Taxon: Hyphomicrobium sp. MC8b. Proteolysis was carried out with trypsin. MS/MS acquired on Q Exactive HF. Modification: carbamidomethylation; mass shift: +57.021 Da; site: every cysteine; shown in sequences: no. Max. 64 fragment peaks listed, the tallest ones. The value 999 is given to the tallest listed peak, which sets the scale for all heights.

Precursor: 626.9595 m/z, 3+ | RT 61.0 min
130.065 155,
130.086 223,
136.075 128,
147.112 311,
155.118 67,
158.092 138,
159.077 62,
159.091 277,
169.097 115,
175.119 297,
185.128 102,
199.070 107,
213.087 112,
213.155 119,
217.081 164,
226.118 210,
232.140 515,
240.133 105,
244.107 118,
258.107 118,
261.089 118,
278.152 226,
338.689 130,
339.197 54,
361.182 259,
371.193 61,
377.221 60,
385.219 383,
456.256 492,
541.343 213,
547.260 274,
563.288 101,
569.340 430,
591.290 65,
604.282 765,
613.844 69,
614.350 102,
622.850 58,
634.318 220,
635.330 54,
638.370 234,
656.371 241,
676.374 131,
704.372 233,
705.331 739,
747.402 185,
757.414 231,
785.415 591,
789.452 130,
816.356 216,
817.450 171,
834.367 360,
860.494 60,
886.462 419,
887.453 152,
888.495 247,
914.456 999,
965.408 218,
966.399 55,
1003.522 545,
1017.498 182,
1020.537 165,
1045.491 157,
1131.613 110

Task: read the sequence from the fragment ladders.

The uncharged mass of the precursor at m/z 626.9595 (3+) is 1877.857 Da.

y ladder from the C-terminus, baseline water + proton = 19.018:
y1 175.119: +156.101 = R
y2 232.140: +57.021 = G
y3 361.182: +129.042 = E
y4 547.260: +186.078 = W
y5 604.282: +57.022 = G
y6 705.331: +101.049 = T
y7 834.367: +129.036 = E
y8 965.408: +131.041 = M
From the last y ion to the intact peptide (MH+): 913.46 = a gap, not read here

Start at 1.007 (a proton) and follow the b series from the N-terminus:
b? 385.219: +384.212 = a gap, not read here
b? 656.371: +271.152 = a gap, not read here
b? 785.415: +129.044 = E
b? 914.456: +129.041 = E
b? 1045.491: +131.035 = M

Result: {384.212}{271.152}EEMETGWEGR, incomplete where a mass is shown.

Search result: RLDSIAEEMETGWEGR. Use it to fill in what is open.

384.212 Da is RLD, whose residues add up to 384.212.
271.152 Da is SIA, whose residues add up to 271.153.
Total: 1877.858 Da calculated, 1877.857 Da from the precursor.

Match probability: 0.99
Matched peaks: {"y1": 175.119, "y2": 232.140, "y3": 361.182, "y4": 547.260, "y5": 604.282, "y6": 705.331, "y7": 834.367, "y8": 965.408, "b3": 385.219, "b6": 656.371, "b7": 785.415, "b8": 914.456, "b9": 1045.491, "y1-NH3": 158.092, "y7-H2O": 816.356, "a7": 757.414, "a8": 886.462, "a9": 1017.498, "TG internal": 159.077, "IA internal": 185.128, "GW internal": 244.107, "EM internal": 261.089, "imm(W)": 159.091}
Likely also present: VGDRYILADKLAADVMK/3 at m/z 626.68, with y1 147.112, y2 278.152, y3 377.221, y5 563.288, b5 591.290, y6 634.318, b6 704.372, y7 747.402, b7 817.450, b8 888.495, b9 1003.522, b10 1131.613